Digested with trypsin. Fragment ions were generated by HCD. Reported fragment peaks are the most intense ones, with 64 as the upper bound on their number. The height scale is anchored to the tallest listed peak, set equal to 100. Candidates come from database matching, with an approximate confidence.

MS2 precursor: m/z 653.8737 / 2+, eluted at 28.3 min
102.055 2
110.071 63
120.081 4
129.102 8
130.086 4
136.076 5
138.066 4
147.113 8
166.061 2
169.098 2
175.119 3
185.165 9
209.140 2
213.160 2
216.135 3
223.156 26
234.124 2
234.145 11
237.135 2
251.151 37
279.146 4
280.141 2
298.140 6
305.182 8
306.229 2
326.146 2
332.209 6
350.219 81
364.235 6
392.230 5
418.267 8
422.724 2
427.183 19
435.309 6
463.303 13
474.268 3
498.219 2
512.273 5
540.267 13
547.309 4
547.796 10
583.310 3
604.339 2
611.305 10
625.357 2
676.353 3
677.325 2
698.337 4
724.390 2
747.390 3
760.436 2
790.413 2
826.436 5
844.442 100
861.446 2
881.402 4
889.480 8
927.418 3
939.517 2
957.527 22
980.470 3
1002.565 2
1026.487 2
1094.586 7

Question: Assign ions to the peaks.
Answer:
| m/z | ion |
|---|---|
| 147.113 | y1 |
| 234.145 | y2 |
| 305.182 | y3 |
| 418.267 | y4 |
| 547.309 | y5 |
| 676.353 | y6 |
| 747.390 | y7 |
| 844.442 | y8 |
| 422.724 | y8 2+ |
| 957.527 | y9 |
| 1094.586 | y10 |
| 547.796 | y10 2+ |
| 604.339 | y11 2+ |
| 213.160 | b2 |
| 350.219 | b3 |
| 463.303 | b4 |
| 760.436 | b7 |
| 889.480 | b8 |
| 1002.565 | b9 |
| 129.102 | y1-H2O |
| 130.086 | y1-NH3 |
| 216.135 | y2-H2O |
| 826.436 | y8-H2O |
| 939.517 | y9-H2O |
| 332.209 | b3-H2O |
| 185.165 | a2 |
| 435.309 | a4 |
| 169.098 | internal PA |
| 223.156 | internal LH-CO |
| 251.151 | internal LH |
| 298.140 | internal PAE |
| 364.235 | internal LHL |
| 427.183 | internal PAEE |
| 540.267 | internal PAEEI |
| 611.305 | internal PAEEIA |
| 102.055 | imm. E |
| 110.071 | imm. H |

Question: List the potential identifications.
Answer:
* VLHLPAEEIASK | high, 99%

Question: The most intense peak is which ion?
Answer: Identity of m/z 844.442: y8 - the last 8 residues (PAEEIASK), charge 1+.

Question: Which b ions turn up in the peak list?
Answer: b2, b3, b4, b7, b8 and b9.

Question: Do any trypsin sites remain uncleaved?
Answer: No site was missed.

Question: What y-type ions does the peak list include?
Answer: y1, y2, y3, y4, y5, y6, y7, y8, y9, y10 and y11.